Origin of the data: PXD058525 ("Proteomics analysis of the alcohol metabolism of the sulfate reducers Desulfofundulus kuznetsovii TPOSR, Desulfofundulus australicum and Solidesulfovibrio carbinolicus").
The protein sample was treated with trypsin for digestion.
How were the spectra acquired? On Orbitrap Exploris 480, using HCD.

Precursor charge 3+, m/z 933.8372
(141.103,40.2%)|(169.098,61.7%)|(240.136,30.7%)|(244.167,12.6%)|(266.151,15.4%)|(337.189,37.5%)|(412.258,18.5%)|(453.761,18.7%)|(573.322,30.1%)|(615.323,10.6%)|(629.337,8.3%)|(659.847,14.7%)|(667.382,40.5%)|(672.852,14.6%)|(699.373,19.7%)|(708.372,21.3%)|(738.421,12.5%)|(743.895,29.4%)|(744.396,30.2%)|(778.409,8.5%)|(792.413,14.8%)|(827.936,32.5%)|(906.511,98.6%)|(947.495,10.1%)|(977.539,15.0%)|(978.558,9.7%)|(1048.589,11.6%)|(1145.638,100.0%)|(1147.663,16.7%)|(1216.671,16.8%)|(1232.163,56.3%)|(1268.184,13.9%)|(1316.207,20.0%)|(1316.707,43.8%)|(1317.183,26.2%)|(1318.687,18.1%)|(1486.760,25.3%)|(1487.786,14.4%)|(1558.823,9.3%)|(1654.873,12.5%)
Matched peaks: [(141.103, "a2"), (169.098, "b2"), (240.136, "int. APA"), (244.167, "y2"), (266.151, "b3"), (337.189, "b4"), (412.258, "y4"), (453.761, "y10++"), (573.322, "y13++"), (667.382, "y7"), (738.421, "y8"), (792.413, "b16++"), (827.936, "b17++"), (906.511, "y10"), (947.495, "b20++"), (977.539, "y11"), (1048.589, "y12"), (1145.638, "y13"), (1216.671, "y14"), (1232.163, "y26++"), (1316.207, "y28++"), (1316.707, "y28++ isotope"), (1318.687, "b29-NH3++"), (1654.873, "b17")]
Plausible peptides:
#1 PAPAPVEDRPAPVQSAAPAAPAAPSAPAPK, strong, 90%
Mods: none | Calculated mass: 2798.4715 Da | Precursor mass error: +6.5 ppm | Explained intensity: 74% | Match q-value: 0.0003 | Protein: RNA-binding protein KhpB (khpB, A0A4P6HI69) | Position in protein: 124-153 | Precursor neutral mass: 2798.490 Da